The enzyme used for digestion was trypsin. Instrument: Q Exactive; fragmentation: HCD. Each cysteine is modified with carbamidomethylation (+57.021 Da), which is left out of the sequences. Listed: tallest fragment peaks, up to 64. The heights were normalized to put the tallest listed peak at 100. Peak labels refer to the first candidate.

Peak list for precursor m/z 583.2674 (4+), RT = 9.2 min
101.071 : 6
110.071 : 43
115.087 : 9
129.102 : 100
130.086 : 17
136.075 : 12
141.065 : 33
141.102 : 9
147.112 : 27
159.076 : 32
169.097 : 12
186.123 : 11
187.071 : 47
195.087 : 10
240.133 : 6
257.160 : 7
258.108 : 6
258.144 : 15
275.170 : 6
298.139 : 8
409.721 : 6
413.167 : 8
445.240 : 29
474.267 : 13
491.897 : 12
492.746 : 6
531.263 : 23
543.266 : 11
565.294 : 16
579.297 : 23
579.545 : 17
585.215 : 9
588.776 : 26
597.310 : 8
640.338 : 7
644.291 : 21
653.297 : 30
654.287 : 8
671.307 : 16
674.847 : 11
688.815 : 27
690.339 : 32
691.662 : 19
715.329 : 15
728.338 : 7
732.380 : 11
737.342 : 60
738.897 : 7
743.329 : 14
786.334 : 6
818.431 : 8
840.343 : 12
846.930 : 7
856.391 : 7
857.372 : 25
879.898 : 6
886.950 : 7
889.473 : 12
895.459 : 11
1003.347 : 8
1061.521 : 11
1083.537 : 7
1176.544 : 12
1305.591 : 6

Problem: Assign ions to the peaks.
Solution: y1 (147.112); y2 (275.170); y4 (474.267); y6 (690.339); y7 (818.431); y7²⁺ (409.721); y8 (889.473); y8²⁺ (445.240); y10 (1061.521); y10²⁺ (531.263); y11 (1176.544); y11²⁺ (588.776); y12 (1305.591); y12²⁺ (653.297); y13²⁺ (688.815); y14²⁺ (737.342); y14³⁺ (491.897); y17²⁺ (879.898); y21³⁺ (715.329); b2 (187.071); b3 (258.108); b8 (743.329); b9 (857.372); y1-H2O (129.102); y1-NH3 (130.086); y2-H2O (257.160); y2-NH3 (258.144); y12-H2O²⁺ (644.291); y14-H2O²⁺ (728.338); b9-NH3 (840.343); a2 (159.076); int(PA-CO) (141.102); int(PA) (169.097); int(GK) (186.123); int(PAE) (298.139); int(PAEN(+0.98)) (413.167); int(PAEN(+0.98)GD) (585.215); Q immonium (101.071)

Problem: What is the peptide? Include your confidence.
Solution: ADAGKEGNNPAEN(+0.98)GDAKTDQAQK 99%

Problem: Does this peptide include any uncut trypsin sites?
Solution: The number of missed sites is 2: after K5 and K17.

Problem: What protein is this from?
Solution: Non-histone chromosomal protein HMG-17 (HMGN2, P05204), residues 60 to 82.

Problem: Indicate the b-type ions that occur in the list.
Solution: b2, b3, b8 and b9.

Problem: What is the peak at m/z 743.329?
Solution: That's b8 at m/z 743.329, in other words the first 8 residues (ADAGKEGN), charge 1+.